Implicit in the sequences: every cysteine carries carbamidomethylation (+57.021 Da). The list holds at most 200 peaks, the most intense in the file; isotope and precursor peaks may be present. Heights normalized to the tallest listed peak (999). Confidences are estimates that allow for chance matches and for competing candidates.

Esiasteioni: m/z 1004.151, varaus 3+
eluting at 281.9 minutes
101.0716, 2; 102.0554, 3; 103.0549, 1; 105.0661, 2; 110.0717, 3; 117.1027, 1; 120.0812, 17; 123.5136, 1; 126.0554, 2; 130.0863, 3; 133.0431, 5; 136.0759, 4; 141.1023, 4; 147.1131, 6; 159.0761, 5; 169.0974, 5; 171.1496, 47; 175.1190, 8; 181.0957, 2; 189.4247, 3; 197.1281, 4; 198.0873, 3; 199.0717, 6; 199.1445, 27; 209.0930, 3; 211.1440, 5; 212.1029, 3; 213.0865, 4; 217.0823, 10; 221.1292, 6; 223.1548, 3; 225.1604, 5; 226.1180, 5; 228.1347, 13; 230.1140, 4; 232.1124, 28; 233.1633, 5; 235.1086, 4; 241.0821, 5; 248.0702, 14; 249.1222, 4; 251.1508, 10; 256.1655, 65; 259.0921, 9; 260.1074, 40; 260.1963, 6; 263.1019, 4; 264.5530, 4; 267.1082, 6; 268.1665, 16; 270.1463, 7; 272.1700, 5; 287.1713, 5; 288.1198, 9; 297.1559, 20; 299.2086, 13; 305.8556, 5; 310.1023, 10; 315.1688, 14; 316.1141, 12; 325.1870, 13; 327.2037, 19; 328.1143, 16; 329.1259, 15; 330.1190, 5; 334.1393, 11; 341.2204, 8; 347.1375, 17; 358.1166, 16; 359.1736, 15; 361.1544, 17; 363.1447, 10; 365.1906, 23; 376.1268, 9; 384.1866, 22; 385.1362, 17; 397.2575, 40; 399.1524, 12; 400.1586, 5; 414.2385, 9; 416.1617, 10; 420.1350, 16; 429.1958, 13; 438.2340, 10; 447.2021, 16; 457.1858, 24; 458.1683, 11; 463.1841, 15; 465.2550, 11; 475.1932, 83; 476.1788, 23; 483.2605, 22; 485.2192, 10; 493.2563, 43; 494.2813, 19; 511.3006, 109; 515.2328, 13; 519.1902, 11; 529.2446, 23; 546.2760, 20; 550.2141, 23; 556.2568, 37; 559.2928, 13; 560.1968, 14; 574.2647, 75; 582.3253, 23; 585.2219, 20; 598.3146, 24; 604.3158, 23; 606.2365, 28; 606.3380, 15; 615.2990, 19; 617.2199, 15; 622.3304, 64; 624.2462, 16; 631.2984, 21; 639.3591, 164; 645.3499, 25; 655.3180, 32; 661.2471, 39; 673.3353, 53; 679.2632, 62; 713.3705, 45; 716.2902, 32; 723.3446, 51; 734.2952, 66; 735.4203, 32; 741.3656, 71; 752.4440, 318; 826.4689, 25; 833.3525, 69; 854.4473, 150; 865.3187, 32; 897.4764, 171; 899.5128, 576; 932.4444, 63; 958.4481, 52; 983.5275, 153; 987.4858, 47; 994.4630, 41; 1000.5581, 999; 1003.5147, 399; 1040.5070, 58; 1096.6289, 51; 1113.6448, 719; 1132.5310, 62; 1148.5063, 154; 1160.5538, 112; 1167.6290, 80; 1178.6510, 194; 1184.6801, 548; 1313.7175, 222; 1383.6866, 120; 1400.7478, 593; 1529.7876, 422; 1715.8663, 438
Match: VVGASCVCVTDFGEESEALTFLQNHIK
Match probability: 0.99
Modifications: only the fixed ones
Chemical formula: C130H204N34O44S2
Theoretical neutral mass: 3009.4212 Da
From protein: 40S ribosomal protein S12 (BN1205_044050, B9Q056)
Location: 113-139
Taxon: Toxoplasma gondii
Annotated peaks:
147.1131 y1
260.1963 y2
397.2575 y3
511.3006 y4
639.3591 y5
752.4440 y6
899.5128 y7
1000.5581 y8
1113.6448 y9
1184.6801 y10
1313.7175 y11
1400.7478 y12
1529.7876 y13
1715.8663 y15
199.1445 b2
256.1655 b3
327.2037 b4
414.2385 b5
574.2647 b6
673.3353 b7
932.4444 b9
1148.5063 b11
130.0863 y1-NH3
622.3304 y5-NH3
735.4203 y6-NH3
983.5275 y8-NH3
1096.6289 y9-NH3
1160.5538 y20-H2O++
556.2568 b6-H2O
655.3180 b7-H2O
171.1496 a2
299.2086 a4
159.0761 int AS
199.0717 int TD-H2O
217.0823 int TD
221.1292 int TF-CO
223.1548 int HI-CO
228.1347 int VGA
232.1124 int CV-CO
235.1086 int DF-CO
241.0821 int EE-H2O
248.0702 int SC
249.1222 int TF
251.1508 int HI
259.0921 int EE
260.1074 int CV
263.1019 int DF
288.1198 int SEA
315.1688 int VGAS
316.1141 int GEE
329.1259 int SCV-H2O
334.1393 int FGE
347.1375 int SCV
359.1736 int VCV
361.1544 int CVT
376.1268 int GASC
420.1350 int CVC
463.1841 int FGEE
476.1788 int CVTD
493.2563 int LQNH
101.0716 imm Q
102.0554 imm E
110.0717 imm H
120.0812 imm F
133.0431 imm C(cam)

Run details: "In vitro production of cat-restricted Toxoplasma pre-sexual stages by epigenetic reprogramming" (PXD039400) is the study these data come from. The study's record names Homo sapiens and Toxoplasma gondii RH. Sample conditions: strain: RH AP2XII-1 mAID / AP2XI-2 mAID; material: infected human foreskin fibroblast cells; genotype: AP2XII-1 and AP2XI-2 conditional double knockdown (auxin-inducible degron); treatment: indole-3-acetic acid (AP2 depletion); time: 48 h; medium: DMEM with 10% fetal bovine serum. Cleavage enzyme: trypsin. Data were collected on Q Exactive HF.